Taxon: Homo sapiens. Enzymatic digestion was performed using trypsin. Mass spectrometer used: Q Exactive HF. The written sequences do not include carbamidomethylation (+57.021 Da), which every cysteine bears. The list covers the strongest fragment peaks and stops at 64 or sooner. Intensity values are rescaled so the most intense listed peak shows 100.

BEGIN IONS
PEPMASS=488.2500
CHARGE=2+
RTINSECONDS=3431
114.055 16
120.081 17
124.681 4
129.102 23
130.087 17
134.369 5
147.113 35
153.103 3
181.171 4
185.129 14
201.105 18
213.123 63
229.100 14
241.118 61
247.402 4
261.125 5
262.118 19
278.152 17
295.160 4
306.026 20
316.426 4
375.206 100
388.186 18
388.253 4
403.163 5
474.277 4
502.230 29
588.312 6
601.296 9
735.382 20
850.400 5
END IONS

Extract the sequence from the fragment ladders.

Precursor neutral mass is 974.485 Da (m/z 488.2500, charge state 2+).

y fragments, read from the C-terminus, starting with one water and one proton (19.018):
y1 147.113: +128.095 = K
y2 278.152: +131.039 = M
y3 375.206: +97.054 = P
y4 474.277: +99.071 = V
y5 588.312: +114.035 = N
y6 735.382: +147.070 = F
y7 850.400: +115.018 = D
Between the last y ion and the whole peptide (MH+): 125.09 = V with the terminal +26.02

b ladder, read from the N-terminal end, beginning with a proton (1.007):
b(n) 241.118: +240.111 = an open gap
b(n) 388.186: +147.068 = F
b(n) 502.230: +114.044 = N
b(n) 601.296: +99.066 = V
Gap from the last b ion to MH+ - H2O: 356.19 = an open gap

[Delta:H(2)C(2)]-VDFNVPMK matches; calculated mass 974.490 Da.

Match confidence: probable, 90%
Assignments: 147.11 [y1] | 278.15 [y2] | 375.21 [y3] | 474.28 [y4] | 588.31 [y5] | 735.38 [y6] | 850.40 [y7] | 241.12 [b2] | 388.19 [b3] | 502.23 [b4] | 601.30 [b5] | 129.10 [y1-H2O] | 130.09 [y1-NH3] | 261.13 [y2-NH3] | 213.12 [a2] | 201.11 [PM-CO internal] | 229.10 [PM internal] | 262.12 [FN internal] | 120.08 [immonium F]